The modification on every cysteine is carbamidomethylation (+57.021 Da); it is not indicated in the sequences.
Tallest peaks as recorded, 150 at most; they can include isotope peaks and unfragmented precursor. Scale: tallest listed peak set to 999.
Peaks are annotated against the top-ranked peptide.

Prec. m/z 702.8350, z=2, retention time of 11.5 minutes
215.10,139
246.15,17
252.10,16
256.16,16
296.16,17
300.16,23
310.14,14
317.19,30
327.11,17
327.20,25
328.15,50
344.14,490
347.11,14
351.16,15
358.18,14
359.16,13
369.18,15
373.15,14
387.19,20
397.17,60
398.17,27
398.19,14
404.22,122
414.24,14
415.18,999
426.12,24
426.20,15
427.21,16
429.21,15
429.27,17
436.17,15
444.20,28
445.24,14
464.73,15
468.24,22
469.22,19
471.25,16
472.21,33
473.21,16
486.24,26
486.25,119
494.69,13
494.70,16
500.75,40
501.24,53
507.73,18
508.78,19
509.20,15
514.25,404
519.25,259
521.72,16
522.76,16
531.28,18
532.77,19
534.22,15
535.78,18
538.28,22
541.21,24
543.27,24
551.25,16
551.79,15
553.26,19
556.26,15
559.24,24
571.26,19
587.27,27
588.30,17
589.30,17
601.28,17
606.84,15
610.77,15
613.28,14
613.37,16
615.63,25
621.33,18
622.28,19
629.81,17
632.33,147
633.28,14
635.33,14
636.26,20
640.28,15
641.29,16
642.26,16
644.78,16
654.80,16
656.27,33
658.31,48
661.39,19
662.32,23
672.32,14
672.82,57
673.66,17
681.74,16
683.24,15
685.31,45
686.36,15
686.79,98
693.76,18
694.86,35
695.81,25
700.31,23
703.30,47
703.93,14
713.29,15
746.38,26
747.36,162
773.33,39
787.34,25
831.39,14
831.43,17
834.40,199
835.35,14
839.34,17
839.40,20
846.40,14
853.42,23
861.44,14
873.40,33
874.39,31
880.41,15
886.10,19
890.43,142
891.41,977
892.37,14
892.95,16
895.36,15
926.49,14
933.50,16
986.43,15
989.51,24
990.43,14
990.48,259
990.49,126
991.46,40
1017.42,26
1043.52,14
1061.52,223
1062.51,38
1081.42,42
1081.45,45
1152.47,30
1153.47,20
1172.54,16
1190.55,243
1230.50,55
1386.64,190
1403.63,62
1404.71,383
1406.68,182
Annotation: b2 at 215.10, internal-VEA at 300.16, y3 at 317.19, b3 at 344.14, internal-VGSD at 359.16, a4 at 387.19, b4-H2O at 397.17, b4-H2O iso1 at 398.17, y4 at 404.22, b4 at 415.18, a5 at 486.25, y5-H2O at 501.24, b5 at 514.25, y5 at 519.25, b6-H2O at 553.26, y12-NH3++ at 587.27, y6 at 632.33, b7-H2O at 640.28, b7 at 658.31, y7 at 747.36, b8 at 773.33, y8 at 834.40, y9-H2O at 873.40, y9-NH3 at 874.39, y9 at 891.41, y10 at 990.48, y11-H2O at 1043.52, y11 at 1061.52, y12-H2O at 1172.54, y12 at 1190.55
ID: DVEAVGSDIN[+0.9840]SAAR
Est. probability: 0.99
Precursor error: +1.8 ppm; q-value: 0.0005; Protein: Entericidin EcnAB (Amuc_0580, B2UPE0); Residues whose order the peaks leave open: D1-V2, A12-R14

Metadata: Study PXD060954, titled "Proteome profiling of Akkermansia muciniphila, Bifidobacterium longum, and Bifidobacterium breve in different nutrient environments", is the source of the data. The sample material stems from Akkermansia muciniphila ATCC BAA-835. Cell pellets lysed in 8 M urea, reduced, FASP alkylation and trypsin digestion, C18 ZipTip desalting; nanoElute C18 (25 cm Aurora) separation on a timsTOF Pro in positive DDA-PASEF mode; spectral counting (NSAF) quantification. Recorded for this sample: strain: ATCC BAA-835; treatment: monoculture; medium: BHI base medium; material: cell pellet; time: 24 h. Peptides were produced with trypsin as the protease. Mass spectrometer used: timsTOF Pro.